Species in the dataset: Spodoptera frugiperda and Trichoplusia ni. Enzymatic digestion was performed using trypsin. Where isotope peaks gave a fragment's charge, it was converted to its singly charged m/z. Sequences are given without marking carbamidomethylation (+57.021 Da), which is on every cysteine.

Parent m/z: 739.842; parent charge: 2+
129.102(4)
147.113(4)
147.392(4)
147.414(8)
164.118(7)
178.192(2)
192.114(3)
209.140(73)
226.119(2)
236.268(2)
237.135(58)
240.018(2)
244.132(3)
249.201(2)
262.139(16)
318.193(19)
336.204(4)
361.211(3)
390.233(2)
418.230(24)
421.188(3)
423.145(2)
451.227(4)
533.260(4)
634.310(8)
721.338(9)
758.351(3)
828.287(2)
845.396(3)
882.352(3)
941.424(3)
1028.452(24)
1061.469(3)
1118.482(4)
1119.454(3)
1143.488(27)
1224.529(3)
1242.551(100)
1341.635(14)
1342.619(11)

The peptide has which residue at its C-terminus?
It is lysine (K).

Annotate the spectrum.
129.102 [y1-H2O], 147.113 [y1], 209.140 [a2], 237.135 [b2], 244.132 [y2-H2O], 262.139 [y2], 318.193 [b3-H2O], 336.204 [b3], 361.211 [y3], 418.230 [y4], 451.227 [b4], 533.260 [y5], 634.310 [y6], 721.338 [y7], 758.351 [b7], 941.424 [y9], 1028.452 [y10], 1061.469 [b10], 1118.482 [b11], 1143.488 [y11], 1224.529 [y12-H2O], 1242.551 [y12], 1341.635 [y13]

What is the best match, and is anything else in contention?
HVVDSGYSTDGVDK (99%)

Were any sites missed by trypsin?
None were missed.

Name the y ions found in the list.
y1, y2, y3, y4, y5, y6, y7, y9, y10, y11, y12 and y13.

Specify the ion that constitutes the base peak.
The signal at m/z 1242.551 is annotated y12: the last 12 residues (VDSGYSTDGVDK), charge 1+.